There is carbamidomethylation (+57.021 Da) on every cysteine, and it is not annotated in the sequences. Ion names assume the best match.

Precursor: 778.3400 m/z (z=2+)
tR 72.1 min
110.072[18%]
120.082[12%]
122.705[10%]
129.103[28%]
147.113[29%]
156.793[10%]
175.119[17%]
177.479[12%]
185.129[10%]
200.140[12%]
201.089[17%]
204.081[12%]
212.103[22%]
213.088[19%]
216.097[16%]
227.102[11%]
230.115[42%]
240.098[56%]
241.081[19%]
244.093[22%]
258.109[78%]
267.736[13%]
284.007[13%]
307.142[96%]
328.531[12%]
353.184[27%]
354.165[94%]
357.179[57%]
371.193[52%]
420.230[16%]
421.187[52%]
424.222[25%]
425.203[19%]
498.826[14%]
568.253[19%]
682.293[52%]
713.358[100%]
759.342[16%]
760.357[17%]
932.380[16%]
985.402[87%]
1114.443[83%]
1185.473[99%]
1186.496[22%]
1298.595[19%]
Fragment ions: 120.082: imm F, 129.103: y1-H2O, 147.113: y1, 185.129: int. LA, 201.089: int. AE, 230.115: a2, 240.098: b2-H2O, 241.081: b2-NH3, 258.109: b2, 307.142: y2, 353.184: b3-H2O, 354.165: b3-NH3, 371.193: b3, 421.187: y3, 424.222: b4-H2O, 425.203: b4-NH3, 568.253: y4, 682.293: y5, 759.342: b7, 985.402: y8, 1114.443: y9, 1185.473: y10
Assignment: QELAESTDNFNCK (prob. 0.99)
Modified residues: only the fixed ones
Calculated mass: 1554.6620 Da
Mass error: +2.2 ppm
Bonds covered: 10 of 12
Protein's organism: Homo sapiens
Precursor neutral mass: 1554.665 Da

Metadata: The sample was prepared from Homo sapiens. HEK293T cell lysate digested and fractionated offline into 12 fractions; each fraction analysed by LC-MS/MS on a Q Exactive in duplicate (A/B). Sample conditions: strain: HEK293T; material: cells; method: Q Exactive, data-dependent MS/MS. Proteolysis was carried out with trypsin. Precursors were fragmented using HCD.